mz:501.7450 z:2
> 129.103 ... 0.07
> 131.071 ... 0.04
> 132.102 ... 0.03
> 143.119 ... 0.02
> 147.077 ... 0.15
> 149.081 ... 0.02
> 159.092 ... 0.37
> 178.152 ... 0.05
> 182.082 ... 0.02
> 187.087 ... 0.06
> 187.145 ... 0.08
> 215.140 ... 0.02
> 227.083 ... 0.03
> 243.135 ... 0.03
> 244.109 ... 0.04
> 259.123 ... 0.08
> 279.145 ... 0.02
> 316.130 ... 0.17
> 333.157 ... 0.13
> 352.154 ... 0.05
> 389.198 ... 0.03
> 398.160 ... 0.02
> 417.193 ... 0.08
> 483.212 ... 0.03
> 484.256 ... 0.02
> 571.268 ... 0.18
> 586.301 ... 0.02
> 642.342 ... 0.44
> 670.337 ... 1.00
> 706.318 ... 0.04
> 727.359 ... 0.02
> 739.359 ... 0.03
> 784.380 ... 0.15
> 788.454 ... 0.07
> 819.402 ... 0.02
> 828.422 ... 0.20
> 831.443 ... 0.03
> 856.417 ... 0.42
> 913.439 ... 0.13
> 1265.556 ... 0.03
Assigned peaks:
ion	m/z
y2	147.077
y3	333.157
y6	586.301
b3	417.193
b5	571.268
b6	670.337
b7	856.417
b8	913.439
a3	389.198
a6	642.342
a7	828.422
WG internal	244.109
immonium W	159.092
Putative IDs:
  REMPGVWGA | 99%
Molecular formula: C44H67N13O12S; Theoretical neutral mass: 1001.4753 Da; Intensity explained: 72%; Backbone bonds with an ion: 5 of 8; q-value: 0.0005; Protein match: Cip1-interacting zinc finger protein (CIZ1, Q9ULV3); Position in protein: 536-544; Taxon: Homo sapiens

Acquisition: This one is from Homo sapiens. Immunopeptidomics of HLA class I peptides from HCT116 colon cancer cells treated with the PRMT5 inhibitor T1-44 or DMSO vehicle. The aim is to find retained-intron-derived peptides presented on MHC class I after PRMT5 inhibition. Recorded for this sample: strain: HCT116; material: colon cancer cells. Data were acquired on peptides that had not been treated with a protease. Data were collected on Orbitrap Fusion Lumos.